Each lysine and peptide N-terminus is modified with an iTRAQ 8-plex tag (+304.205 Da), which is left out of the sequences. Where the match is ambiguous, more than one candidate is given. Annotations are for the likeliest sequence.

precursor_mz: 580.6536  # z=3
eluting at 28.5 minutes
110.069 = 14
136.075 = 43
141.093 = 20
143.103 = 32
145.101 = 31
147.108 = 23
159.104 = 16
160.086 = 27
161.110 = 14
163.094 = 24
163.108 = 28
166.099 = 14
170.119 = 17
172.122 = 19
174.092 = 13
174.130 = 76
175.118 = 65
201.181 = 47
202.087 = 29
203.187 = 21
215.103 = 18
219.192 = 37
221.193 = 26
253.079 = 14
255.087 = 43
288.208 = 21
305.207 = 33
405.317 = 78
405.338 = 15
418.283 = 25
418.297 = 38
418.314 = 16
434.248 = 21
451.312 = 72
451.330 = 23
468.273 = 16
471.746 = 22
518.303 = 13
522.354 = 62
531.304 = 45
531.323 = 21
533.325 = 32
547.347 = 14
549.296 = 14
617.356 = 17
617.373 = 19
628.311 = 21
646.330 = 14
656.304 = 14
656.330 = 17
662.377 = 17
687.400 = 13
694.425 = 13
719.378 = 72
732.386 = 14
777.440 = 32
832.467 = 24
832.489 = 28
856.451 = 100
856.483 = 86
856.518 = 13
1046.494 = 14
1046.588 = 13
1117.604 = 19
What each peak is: 175.118 is y1 +R; 288.208 is y2 +I; 518.303 is y4 +TE; 617.356 is y5 +V; 732.386 is y6 +D; 1046.494 is y9 +EGQ; 418.297 is b1 +I; 136.075 is imm. Y
Top candidate: IYLEGQDVTEIR, 0.90
Chemical formula: C70[13C]7H126N19[15N]O25
Matched intensity: 12%
Bond coverage: 7 of 11
Species: Thermococcus eurythermalis
Order not shown by the fragments: Y2-L3, E4-Q6, T9-E10

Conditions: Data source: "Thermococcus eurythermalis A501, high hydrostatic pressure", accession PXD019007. Sample species: Thermococcus eurythermalis. Quantitative proteomics of the hyperthermophilic, piezophilic archaeon Thermococcus eurythermalis A501 under extreme stresses, here high hydrostatic pressure. Cells grown at 40 MPa (at 85°C and 95°C) were compared with the optimal condition (85°C, pH 7, 2.3% NaCl, 10 MPa), using quadruplicate cultures and 8-plex iTRAQ labelling. Conditions of this sample: strain: A501; material: cells; medium: Thermococcales rich medium; genome: CP008887-CP008888. Digestion enzyme: trypsin. Spectra were acquired on TripleTOF 5600.